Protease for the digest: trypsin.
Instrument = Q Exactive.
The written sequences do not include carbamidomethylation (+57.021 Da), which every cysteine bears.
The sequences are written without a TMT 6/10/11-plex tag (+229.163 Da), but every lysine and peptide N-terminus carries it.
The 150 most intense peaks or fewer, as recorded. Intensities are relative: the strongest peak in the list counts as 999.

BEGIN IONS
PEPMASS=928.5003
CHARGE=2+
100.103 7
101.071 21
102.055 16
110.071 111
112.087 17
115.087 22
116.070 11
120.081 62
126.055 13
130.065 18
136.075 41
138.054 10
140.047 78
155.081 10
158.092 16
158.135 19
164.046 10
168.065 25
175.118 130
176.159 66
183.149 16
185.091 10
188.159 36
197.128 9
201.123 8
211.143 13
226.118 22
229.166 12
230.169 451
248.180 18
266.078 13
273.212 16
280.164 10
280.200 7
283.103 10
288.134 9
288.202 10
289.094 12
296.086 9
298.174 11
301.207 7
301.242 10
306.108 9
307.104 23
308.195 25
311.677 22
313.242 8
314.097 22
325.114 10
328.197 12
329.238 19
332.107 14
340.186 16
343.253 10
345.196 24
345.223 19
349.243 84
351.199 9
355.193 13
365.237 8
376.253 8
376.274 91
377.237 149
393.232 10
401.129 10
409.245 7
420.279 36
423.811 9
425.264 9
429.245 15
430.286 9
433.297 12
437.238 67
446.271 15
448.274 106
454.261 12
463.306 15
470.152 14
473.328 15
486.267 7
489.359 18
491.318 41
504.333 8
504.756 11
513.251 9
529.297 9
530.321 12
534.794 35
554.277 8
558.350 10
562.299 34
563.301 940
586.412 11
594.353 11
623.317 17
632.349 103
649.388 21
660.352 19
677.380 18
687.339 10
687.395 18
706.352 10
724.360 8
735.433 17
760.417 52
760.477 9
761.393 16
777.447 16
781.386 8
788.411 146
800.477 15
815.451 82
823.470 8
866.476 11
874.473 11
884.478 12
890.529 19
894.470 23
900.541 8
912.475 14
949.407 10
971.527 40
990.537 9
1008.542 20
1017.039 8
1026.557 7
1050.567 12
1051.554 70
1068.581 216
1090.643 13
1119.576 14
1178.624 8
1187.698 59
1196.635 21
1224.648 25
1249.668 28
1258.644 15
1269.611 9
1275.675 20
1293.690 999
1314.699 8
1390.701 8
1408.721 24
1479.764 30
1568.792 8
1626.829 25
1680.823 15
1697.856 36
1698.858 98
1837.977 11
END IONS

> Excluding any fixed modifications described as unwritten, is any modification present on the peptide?
No.

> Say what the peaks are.
  101.071 imm. Q
  102.055 imm. E
  112.087 imm. R-NH3
  120.081 imm. F
  158.092 y(1)-NH3
  175.118 y(1)
  183.149 internal PL-CO
  211.143 internal PL
  226.118 internal PQ
  230.169 whole tag
  288.134 internal WT
  288.202 y(2)
  308.195 internal PPL
  328.197 y(3)-NH3
  340.186 internal PLE
  345.223 y(3)
  349.243 a(1)
  377.237 b(1)
  420.279 a(2)
  429.245 y(4)-NH3
  437.238 internal PPLE
  446.271 y(4)
  448.274 b(2)
  486.267 y(8)^2+
  534.794 y(9)^2+
  563.301 b(3)
  623.317 internal PPLEW
  632.349 y(5)
  660.352 b(4)
  724.360 internal PPLEWT
  760.417 a(5)
  761.393 y(6)
  788.411 b(5)
  874.473 y(7)
  971.527 y(8)
  1050.567 y(9)-H2O
  1051.554 y(9)-NH3
  1068.581 y(9)
  1178.624 y(10)-H2O
  1196.635 y(10)
  1224.648 b(9)
  1275.675 y(11)-H2O
  1293.690 y(11)
  1390.701 y(12)-H2O
  1408.721 y(12)
  1479.764 y(13)
  1568.792 b(12)

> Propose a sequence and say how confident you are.
1) FADPQPPLEWTGIR, probability 0.99

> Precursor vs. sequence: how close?
m/z calculated: 928.4988. Resulting error: +1.6 ppm.

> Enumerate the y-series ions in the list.
y1, y2, y3, y4, y5, y6, y7, y8, y9, y10, y11, y12 and y13.

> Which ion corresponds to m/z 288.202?
For m/z 288.202, the assignment is y(2): the last 2 residues (IR), charge 1+.